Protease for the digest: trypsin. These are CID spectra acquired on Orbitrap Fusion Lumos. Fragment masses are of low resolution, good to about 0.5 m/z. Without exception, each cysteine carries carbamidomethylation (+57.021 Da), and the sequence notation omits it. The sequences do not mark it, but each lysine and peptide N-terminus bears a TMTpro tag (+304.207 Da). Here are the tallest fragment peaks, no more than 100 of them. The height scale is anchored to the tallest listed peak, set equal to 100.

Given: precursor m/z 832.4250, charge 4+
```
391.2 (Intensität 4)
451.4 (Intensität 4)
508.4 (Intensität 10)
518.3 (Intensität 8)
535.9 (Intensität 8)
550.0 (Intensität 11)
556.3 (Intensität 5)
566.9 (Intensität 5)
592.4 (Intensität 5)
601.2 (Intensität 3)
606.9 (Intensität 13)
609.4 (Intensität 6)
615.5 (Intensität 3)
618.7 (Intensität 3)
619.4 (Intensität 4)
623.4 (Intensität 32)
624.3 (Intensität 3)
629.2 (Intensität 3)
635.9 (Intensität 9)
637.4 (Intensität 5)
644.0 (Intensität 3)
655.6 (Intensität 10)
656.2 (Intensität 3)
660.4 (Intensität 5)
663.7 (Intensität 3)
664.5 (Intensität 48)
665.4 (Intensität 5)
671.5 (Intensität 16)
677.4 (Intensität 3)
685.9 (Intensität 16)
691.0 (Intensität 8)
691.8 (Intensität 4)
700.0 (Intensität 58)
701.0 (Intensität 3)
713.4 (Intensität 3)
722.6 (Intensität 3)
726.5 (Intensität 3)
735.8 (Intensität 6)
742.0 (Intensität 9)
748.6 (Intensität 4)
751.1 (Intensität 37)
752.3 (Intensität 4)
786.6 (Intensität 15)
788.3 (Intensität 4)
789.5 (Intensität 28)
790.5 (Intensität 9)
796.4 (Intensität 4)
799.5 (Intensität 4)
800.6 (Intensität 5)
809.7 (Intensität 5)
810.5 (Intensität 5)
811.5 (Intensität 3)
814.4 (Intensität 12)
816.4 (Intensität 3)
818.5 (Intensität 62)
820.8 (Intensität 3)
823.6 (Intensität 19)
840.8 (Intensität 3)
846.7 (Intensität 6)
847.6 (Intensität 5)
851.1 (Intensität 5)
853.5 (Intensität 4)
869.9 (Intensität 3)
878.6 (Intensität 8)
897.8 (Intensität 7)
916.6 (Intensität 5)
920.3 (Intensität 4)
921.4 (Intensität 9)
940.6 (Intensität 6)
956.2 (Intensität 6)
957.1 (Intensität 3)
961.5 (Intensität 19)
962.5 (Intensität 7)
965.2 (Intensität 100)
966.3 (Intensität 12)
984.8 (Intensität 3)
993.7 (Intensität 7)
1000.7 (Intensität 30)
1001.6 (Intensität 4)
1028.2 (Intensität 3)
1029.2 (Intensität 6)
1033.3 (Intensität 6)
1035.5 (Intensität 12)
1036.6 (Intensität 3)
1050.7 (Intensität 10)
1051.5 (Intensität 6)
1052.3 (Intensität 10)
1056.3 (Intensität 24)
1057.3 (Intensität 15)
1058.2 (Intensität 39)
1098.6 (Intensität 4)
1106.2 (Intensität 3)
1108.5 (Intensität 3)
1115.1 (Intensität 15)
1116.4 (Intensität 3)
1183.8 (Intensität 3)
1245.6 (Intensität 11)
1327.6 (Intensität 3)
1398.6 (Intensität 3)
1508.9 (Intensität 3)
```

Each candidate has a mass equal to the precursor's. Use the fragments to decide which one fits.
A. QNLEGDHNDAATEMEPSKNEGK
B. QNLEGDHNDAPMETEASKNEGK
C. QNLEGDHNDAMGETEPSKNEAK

QNLEGDHNDAPMETEASKNEGK, listed as B.

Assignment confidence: confident
Assignments: 451.4 -> y(1); 508.4 -> y(2); 637.4 -> y(3); 635.9 -> y(6)++; 671.5 -> y(7)++; 786.6 -> y(9)++; 916.6 -> y(11)++; 965.2 -> y(12)++; 1000.7 -> y(13)++; 1058.2 -> y(14)++; 1115.1 -> y(15)++; 660.4 -> b(3); 789.5 -> b(4); 961.5 -> b(6); 1098.6 -> b(7); 550.0 -> b(7)++; 606.9 -> b(8)++; 1327.6 -> b(9); 664.5 -> b(9)++; 1398.6 -> b(10); 700.0 -> b(10)++; 1029.2 -> b(16)++; 619.4 -> y(3)-H2O; 818.5 -> a(5); 790.5 -> b(4) iso1; 962.5 -> b(6) iso1